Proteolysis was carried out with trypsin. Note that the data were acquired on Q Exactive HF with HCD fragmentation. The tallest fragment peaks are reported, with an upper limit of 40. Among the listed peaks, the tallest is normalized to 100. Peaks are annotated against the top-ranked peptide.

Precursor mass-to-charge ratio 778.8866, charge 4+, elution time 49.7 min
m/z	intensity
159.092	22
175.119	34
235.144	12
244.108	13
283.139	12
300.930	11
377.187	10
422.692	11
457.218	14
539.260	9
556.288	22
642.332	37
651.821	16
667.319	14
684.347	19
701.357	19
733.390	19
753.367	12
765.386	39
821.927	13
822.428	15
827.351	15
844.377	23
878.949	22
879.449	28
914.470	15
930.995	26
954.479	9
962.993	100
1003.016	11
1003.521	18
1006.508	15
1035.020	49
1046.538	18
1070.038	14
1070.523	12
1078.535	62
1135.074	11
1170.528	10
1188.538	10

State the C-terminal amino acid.
That is arginine (R).

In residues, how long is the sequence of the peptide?
Peptide length = 27 residues.

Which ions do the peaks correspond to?
175.119	y1 +R
651.821	y10²⁺
701.357	y11²⁺ +V
765.386	y12²⁺ +Q
821.927	y13²⁺ +L
878.949	y14²⁺ +N
914.470	y15²⁺ +A
962.993	y16²⁺ +P
642.332	y16³⁺
1006.508	y17²⁺ +S
1035.020	y18²⁺ +G
1078.535	y19²⁺ +S
1135.074	y20²⁺ +L
244.108	b2 +WG
457.218	b4 +VN
556.288	b5 +V
684.347	b6 +Q
844.377	b7 +C[Carbamidomethyl]
1188.538	b11
733.390	y12-CH4SO²⁺
930.995	y16-CH4SO²⁺
954.479	y16-NH3²⁺
1003.016	y18-CH4SO²⁺
1046.538	y19-CH4SO²⁺
539.260	b5-NH3
667.319	b6-NH3
827.351	b7-NH3
1170.528	b11-H2O
283.139	int(PAN)
159.092	Imm-W
822.428	y13²⁺ isotope
879.449	y14²⁺ isotope
1003.521	y18-CH4SO²⁺ isotope

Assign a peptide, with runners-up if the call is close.
WGVNVQC[Carbamidomethyl]LSGSPANLQVYQAIM[Oxidation]RPHDR
Chance of being right: 98%

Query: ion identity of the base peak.
It is y16²⁺ at m/z 962.993: the last 16 residues (PANLQVYQAIMRPHDR), charge 2+.

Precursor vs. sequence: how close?
The calculated value is m/z 778.8855, and the resulting error is +1.3 ppm.

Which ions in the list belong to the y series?
y1, y10, y11, y12, y13, y14, y15, y16, y17, y18, y19 and y20.

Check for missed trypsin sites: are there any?
Count: 0.